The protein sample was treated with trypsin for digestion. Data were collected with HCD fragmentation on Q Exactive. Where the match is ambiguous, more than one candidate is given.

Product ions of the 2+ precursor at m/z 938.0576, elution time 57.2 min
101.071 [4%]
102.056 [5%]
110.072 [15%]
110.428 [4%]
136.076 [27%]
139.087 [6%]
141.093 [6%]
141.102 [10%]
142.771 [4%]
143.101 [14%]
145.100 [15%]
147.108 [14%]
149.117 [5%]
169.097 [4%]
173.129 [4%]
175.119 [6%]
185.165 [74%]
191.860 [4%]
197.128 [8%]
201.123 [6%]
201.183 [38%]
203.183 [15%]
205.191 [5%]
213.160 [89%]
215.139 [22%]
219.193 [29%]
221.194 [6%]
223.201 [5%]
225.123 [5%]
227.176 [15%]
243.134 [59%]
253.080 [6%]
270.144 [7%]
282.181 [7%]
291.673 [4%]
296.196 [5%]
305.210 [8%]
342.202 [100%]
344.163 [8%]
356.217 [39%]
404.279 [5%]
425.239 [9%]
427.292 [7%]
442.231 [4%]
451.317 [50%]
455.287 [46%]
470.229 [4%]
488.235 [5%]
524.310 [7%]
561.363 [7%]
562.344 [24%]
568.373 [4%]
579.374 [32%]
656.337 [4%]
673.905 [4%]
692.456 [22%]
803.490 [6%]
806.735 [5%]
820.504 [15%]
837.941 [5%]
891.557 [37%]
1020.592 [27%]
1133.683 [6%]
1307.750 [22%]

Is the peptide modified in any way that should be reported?
Yes, it is modified: an iTRAQ 8-plex tag on K14.

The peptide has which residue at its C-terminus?
K, that is, lysine.

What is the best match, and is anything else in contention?
1) VIELLSSLEAQIQK(itraq8) (99%)

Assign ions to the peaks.
- 451.317: y(1) +K(itraq8)
- 579.374: y(2) +Q
- 692.456: y(3) +I
- 891.557: y(5) +AQ
- 1020.592: y(6) +E
- 1133.683: y(7) +L
- 1307.750: y(9) +SS
- 213.160: b(2) +VI
- 342.202: b(3) +E
- 455.287: b(4) +L
- 568.373: b(5) +L
- 561.363: y(2)-H2O
- 562.344: y(2)-NH3
- 803.490: y(4)-NH3
- 185.165: a(2)
- 427.292: a(4)
- 173.129: internal LS-CO
- 201.123: internal LS
- 215.139: internal IE-CO
- 225.123: internal IE-H2O
- 227.176: internal LL
- 243.134: internal IE
- 356.217: internal IEL
- 442.231: internal LEAQ
- 101.071: imm Q
- 102.056: imm E
- 305.210: cleaved tag